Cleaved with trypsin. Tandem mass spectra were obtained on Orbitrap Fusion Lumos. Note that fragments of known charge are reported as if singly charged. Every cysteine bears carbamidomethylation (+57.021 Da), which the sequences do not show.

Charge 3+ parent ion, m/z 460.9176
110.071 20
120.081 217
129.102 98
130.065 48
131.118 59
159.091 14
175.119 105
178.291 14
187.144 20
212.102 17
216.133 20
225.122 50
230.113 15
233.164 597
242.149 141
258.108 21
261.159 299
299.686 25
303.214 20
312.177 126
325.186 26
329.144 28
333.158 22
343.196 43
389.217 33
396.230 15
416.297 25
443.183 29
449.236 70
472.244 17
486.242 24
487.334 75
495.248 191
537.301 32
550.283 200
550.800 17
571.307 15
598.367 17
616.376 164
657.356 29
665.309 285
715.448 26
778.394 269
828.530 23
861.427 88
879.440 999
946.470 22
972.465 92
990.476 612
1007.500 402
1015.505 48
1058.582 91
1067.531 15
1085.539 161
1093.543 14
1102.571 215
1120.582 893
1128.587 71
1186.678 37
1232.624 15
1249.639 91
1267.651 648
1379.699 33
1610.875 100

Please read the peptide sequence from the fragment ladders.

The precursor ion (m/z 460.9176, charge 3+) has a neutral mass of 1379.731 Da.

y ions: C-terminus first, starting mass water plus a proton (19.018):
y1 175.119: +156.101 = R
y2 312.177: +137.058 = H
y3 449.236: +137.059 = H
y4 550.283: +101.047 = T
y5 665.309: +115.026 = D
y6 778.394: +113.085 = L/I
y7 879.440: +101.046 = T
y8 1007.500: +128.060 = Q
y9 1120.582: +113.082 = L/I
y10 1267.651: +147.069 = F
Last y ion to MH+: 113.09 = L/I

Assigned peptide IFLQTLDTHHR, theoretical mass 1379.731 Da. The ladders do not distinguish L from I.

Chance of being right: 0.99
Peak identities: 110.071 (Imm-H) | 120.081 (Imm-F) | 175.119 (y1) | 212.102 (int. QT-H2O) | 225.122 (y3++) | 230.113 (int. QT) | 233.164 (a2) | 242.149 (int. LQ) | 261.159 (b2) | 312.177 (y2) | 325.186 (int. LQT-H2O) | 333.158 (y5++) | 343.196 (int. LQT) | 389.217 (int. FLQ) | 449.236 (y3) | 495.248 (y8-H2O++) | 550.283 (y4) | 665.309 (y5) | 778.394 (y6) | 861.427 (y7-H2O) | 879.440 (y7) | 990.476 (y8-NH3) | 1007.500 (y8) | 1102.571 (y9-H2O) | 1120.582 (y9) | 1249.639 (y10-H2O) | 1267.651 (y10)